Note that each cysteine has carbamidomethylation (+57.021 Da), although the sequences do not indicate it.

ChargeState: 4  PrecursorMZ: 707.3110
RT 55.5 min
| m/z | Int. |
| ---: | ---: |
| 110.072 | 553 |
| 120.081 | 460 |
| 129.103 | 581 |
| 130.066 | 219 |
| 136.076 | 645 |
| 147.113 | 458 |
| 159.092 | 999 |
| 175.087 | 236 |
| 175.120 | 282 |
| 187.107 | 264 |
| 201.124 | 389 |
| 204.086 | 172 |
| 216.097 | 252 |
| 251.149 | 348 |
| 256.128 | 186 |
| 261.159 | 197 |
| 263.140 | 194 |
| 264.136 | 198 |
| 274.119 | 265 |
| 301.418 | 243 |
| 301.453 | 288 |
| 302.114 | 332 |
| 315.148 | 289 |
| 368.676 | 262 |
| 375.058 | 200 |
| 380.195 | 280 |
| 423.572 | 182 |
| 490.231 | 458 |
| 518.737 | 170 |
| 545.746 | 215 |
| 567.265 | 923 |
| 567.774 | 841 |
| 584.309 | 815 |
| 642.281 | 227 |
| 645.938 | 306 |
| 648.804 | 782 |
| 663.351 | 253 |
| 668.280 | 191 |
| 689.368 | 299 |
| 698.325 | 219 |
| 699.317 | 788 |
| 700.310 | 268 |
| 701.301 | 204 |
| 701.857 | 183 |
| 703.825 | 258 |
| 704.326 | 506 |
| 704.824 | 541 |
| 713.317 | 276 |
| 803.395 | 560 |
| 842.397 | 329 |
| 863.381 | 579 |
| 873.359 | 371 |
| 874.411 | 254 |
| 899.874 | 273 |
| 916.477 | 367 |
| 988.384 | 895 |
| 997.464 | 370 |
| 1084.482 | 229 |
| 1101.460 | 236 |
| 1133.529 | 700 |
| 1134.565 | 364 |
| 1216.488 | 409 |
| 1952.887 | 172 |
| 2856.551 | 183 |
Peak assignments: none
Ranking: no confident match
Observed mass: 2825.215 Da

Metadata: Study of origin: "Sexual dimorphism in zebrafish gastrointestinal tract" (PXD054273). Sample from Danio rerio. Conditions of this sample: material: gastrointestinal tract. The enzyme used for digestion was trypsin. MS2 spectra: HCD, acquired on Q Exactive HF.